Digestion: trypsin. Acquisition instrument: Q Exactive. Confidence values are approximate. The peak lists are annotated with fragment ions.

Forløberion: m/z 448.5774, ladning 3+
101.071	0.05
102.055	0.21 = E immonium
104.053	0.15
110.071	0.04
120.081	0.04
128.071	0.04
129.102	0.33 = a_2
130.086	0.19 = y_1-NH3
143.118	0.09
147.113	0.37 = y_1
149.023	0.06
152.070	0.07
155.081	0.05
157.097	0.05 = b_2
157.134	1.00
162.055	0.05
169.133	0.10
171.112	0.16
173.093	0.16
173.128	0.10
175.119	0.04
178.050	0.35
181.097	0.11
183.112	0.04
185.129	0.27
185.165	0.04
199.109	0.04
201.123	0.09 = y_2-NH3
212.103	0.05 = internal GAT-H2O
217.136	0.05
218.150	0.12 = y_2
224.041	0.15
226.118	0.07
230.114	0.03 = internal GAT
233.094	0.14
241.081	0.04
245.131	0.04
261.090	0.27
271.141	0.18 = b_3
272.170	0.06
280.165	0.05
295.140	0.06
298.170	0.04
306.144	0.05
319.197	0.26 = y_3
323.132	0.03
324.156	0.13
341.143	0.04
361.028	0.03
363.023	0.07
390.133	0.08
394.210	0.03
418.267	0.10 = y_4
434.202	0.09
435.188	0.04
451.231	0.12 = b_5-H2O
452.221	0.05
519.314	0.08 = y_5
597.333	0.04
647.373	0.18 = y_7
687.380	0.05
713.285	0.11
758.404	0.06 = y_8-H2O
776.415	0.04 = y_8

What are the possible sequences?
* VGNPTVEGATVTAK | 99%

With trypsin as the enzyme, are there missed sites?
None present.

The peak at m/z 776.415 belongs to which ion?
At m/z 776.415: y_8, corresponding to the last 8 residues (EGATVTAK), charge 1+.

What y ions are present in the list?
y1, y2, y3, y4, y5, y7 and y8.